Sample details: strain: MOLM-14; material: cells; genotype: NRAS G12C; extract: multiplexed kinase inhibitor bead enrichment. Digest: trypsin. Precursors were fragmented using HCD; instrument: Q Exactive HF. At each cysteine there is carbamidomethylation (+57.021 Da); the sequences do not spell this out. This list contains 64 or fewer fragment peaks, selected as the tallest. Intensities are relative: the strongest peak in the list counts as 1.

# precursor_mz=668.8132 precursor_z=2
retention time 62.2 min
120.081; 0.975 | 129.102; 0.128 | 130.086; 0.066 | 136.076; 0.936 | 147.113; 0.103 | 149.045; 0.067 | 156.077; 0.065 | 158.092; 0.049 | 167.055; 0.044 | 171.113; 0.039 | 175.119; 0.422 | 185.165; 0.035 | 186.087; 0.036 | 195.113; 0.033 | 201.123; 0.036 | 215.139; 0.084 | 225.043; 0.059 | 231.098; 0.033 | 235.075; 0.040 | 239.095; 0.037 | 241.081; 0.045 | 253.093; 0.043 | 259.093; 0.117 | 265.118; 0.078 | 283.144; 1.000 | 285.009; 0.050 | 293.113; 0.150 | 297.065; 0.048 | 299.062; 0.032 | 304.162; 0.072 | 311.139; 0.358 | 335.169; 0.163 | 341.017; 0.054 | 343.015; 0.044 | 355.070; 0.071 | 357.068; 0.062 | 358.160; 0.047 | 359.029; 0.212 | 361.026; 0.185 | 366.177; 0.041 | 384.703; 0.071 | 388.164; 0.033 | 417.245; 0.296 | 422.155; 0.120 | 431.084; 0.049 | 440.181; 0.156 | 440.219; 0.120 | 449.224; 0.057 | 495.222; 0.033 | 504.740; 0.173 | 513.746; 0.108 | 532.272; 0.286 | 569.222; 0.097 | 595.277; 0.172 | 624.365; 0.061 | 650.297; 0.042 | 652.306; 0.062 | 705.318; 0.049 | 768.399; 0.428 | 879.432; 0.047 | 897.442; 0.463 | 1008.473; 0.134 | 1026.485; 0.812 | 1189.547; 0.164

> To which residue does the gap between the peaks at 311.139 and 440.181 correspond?
A residue mass of 129.043, that of glutamate (E), matches the observed gap of 129.042.

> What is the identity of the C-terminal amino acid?
Residue: arginine (R).

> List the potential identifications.
FYEEVHDLER (very high, 99%)

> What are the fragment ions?
175.119 y1 | 304.162 y2 | 417.245 y3 | 532.272 y4 | 335.169 y5^2+ | 768.399 y6 | 384.703 y6^2+ | 897.442 y7 | 449.224 y7^2+ | 1026.485 y8 | 513.746 y8^2+ | 1189.547 y9 | 595.277 y9^2+ | 311.139 b2 | 440.181 b3 | 569.222 b4 | 158.092 y1-NH3 | 652.306 y5-NH3 | 879.432 y7-H2O | 440.219 y7-H2O^2+ | 1008.473 y8-H2O | 504.740 y8-H2O^2+ | 283.144 a2 | 231.098 int EE-CO | 241.081 int EE-H2O | 253.093 int HD | 259.093 int EE | 265.118 int YE-CO | 293.113 int YE | 358.160 int EEV | 366.177 int EVH | 422.155 int YEE | 495.222 int EEVH | 120.081 Imm-F | 136.076 Imm-Y

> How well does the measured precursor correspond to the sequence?
+1.7 ppm, based on a calculated m/z of 668.8120.

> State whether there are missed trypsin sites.
It has none.

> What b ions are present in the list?
b2, b3 and b4.